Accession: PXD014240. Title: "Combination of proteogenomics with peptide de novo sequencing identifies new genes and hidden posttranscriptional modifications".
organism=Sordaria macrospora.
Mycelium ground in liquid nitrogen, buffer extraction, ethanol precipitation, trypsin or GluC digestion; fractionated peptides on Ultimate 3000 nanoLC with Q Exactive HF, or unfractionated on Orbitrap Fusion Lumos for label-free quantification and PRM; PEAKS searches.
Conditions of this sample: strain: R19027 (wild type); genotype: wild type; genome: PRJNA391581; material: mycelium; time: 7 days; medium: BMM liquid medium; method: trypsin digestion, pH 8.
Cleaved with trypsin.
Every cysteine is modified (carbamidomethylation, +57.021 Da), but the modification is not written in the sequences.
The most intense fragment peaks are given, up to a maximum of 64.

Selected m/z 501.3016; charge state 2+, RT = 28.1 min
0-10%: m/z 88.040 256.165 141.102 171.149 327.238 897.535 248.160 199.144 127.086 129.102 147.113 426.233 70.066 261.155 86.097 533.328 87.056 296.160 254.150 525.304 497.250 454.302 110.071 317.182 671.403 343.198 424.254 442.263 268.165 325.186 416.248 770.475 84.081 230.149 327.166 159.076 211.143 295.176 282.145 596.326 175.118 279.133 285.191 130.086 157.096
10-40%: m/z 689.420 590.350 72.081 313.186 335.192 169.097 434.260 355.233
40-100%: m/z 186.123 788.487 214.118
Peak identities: y1 +K at 147.113; y2 +T at 248.160; y3 +S at 335.192; y4 +V at 434.260; y5 +V at 533.328; y6 +G at 590.350; y7 +V at 689.420; y8 +V at 788.487; b2 +NV at 214.118; b3 +V at 313.186; y1-H2O at 129.102; y1-NH3 at 130.086; y2-H2O at 230.149; y3-H2O at 317.182; y4-H2O at 416.248; y7-H2O at 671.403; y8-H2O at 770.475; b3-H2O at 295.176; b3-NH3 at 296.160; a1 at 87.056; a2 at 186.123; a3 at 285.191; internal VG at 157.096; internal VV-CO at 171.149; internal VV at 199.144; internal VVG at 256.165; internal GVVS at 343.198; internal VVVG at 355.233; Imm-V at 72.081; Imm-K-NH3 at 84.081
First choice: NVVVGVVSTK
How sure: confident, 99%
Chemical formula: C44H80N12O14; Mass error: -3.0 ppm; Share of listed intensity explained: 83%; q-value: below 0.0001; Species: Sordaria macrospora; Stretches of unproven order: N1-V2